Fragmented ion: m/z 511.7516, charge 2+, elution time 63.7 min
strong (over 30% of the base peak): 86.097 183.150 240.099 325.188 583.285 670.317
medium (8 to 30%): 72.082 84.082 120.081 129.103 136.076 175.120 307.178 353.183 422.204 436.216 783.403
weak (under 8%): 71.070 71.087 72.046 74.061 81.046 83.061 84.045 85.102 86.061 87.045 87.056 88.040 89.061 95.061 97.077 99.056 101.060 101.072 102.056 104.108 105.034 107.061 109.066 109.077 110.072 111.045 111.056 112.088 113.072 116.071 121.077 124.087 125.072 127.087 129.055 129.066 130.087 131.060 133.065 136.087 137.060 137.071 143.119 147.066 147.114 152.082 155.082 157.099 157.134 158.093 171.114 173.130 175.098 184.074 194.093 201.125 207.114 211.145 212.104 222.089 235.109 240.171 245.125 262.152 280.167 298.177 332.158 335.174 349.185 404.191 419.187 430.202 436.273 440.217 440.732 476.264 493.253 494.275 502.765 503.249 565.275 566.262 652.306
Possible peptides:
1. [Formyl]-GGPISFSSSR [high]
PTMs: formylation on the N-terminus
Calculated monoisotopic mass: 1021.4829 Da
Explained intensity: 69%
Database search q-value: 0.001
Order not shown by the fragments: G1-G2
Matched peaks:
- y(6), 670.317
- b(3), 240.099
- y(5), 583.285
- a(4), 325.188
- imm. L/I, 86.097
- internal-PI-CO, 183.150
- y(4), 436.216
- b(4), 353.183
- b(5)-H2O, 422.204
- y(1), 175.120
- y(7), 783.403
- imm. F, 120.081
- y(6)-H2O, 652.306
- y(3), 349.185
- b(5), 440.217
- a(3), 212.104
- internal-PIS, 298.177
- internal-IS, 201.125
- y(8)++, 440.732
- internal-PIS-H2O, 280.167
- internal-PI, 211.145
- y(2)-NH3, 245.125
- y(1)-NH3, 158.093
- y(3)-NH3, 332.158
- y(2), 262.152
- imm. R-NH3, 112.088
- internal-SF, 235.109
- internal-GP, 155.082
- y(5)-H2O, 565.275
- b(3)-H2O, 222.089
- y(4)-NH3, 419.187
- internal-SF-CO, 207.114
- internal-IS-CO, 173.130
- y(5)-NH3, 566.262
- internal-GP-CO, 127.087
- b(4)-H2O, 335.174

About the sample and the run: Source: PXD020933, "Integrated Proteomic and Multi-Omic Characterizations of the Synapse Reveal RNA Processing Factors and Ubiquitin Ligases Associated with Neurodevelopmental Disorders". Species listed for the study: Homo sapiens and Mus musculus. Sample details: material: cortex; genotype: wild type; treatment: immunoprecipitation with anti-CUL3; time: adult; extract: immunoprecipitate. Protease: trypsin. Spectra from Q Exactive, fragmentation method HCD.